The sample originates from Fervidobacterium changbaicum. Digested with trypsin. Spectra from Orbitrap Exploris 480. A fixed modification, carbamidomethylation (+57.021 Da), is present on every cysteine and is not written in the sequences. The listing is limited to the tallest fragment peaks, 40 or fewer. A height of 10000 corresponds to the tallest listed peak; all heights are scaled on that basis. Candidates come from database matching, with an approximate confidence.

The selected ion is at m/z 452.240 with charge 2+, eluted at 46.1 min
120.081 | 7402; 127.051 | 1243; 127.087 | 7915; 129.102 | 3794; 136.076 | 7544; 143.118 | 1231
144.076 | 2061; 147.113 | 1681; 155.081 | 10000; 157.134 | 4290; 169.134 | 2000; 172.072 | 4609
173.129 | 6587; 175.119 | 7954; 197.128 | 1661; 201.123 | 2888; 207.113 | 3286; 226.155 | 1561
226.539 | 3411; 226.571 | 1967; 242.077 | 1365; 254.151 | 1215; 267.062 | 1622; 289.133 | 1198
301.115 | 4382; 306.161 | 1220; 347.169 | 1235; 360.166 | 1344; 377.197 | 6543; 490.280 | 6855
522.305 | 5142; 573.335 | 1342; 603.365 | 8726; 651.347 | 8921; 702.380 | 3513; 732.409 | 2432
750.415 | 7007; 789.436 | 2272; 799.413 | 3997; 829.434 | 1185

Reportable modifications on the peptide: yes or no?
None.

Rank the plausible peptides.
{"NGELLAMR": 0.99}

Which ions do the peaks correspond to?
m/z 175.119: y1
m/z 306.161: y2
m/z 377.197: y3
m/z 490.280: y4
m/z 603.365: y5
m/z 732.409: y6
m/z 789.436: y7
m/z 172.072: b2
m/z 301.115: b3
m/z 289.133: y2-NH3
m/z 144.076: a2

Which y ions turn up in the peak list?
y1, y2, y3, y4, y5, y6 and y7.

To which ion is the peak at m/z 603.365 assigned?
m/z 603.365 represents y5, namely the last 5 residues (LLAMR), charge 1+.

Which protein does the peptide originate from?
M42 family peptidase (CBS1_01645, A0ABX5QQC6), residues 162 to 169.

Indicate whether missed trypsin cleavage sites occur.
None present.